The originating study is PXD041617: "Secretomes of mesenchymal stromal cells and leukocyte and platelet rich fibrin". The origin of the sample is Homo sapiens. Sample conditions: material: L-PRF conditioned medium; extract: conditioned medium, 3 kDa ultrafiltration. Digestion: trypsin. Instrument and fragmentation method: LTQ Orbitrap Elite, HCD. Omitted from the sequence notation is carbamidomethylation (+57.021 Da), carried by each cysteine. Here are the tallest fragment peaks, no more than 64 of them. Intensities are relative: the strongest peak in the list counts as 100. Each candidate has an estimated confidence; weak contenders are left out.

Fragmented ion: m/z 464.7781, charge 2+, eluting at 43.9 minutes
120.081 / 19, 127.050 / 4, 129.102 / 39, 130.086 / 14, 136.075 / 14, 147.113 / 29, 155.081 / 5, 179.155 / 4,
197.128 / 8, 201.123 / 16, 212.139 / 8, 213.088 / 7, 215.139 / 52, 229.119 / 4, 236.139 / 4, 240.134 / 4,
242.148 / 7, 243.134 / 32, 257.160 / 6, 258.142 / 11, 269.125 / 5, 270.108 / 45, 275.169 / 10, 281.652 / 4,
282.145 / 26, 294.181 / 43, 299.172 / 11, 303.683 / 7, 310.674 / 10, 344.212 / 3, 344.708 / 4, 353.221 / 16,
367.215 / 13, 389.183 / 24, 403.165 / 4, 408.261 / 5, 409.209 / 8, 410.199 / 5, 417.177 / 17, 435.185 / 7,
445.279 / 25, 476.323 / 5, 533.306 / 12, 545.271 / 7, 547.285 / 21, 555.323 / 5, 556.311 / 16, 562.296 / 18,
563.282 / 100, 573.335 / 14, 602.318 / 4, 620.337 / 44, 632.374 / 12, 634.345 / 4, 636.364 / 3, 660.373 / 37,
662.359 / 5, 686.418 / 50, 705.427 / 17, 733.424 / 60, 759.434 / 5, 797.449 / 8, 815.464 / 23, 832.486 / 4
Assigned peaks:
| m/z | ion |
|---|---|
| 147.113 | y1 |
| 275.169 | y2 |
| 445.279 | y4 |
| 573.335 | y5 |
| 686.418 | y6 |
| 815.464 | y7 |
| 243.134 | b2 |
| 129.102 | y1-18 |
| 130.086 | y1-17 |
| 257.160 | y2-18 |
| 258.142 | y2-17 |
| 556.311 | y5-17 |
| 797.449 | y7-18 |
| 636.364 | b6-18 |
| 215.139 | a2 |
| 299.172 | internal LQG |
Rank 1: LELQGLQK, almost certain
Modified residues: none; Error: +2.9 ppm; Share of listed intensity explained: 33%; Bonds covered: 6 of 7; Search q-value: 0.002; From protein: Neutral alpha-glucosidase AB (GANAB, Q14697); Position in protein: 89-96; Taxon: Homo sapiens; Precursor neutral mass: 927.542 Da; Order not shown by the fragments: G5-L6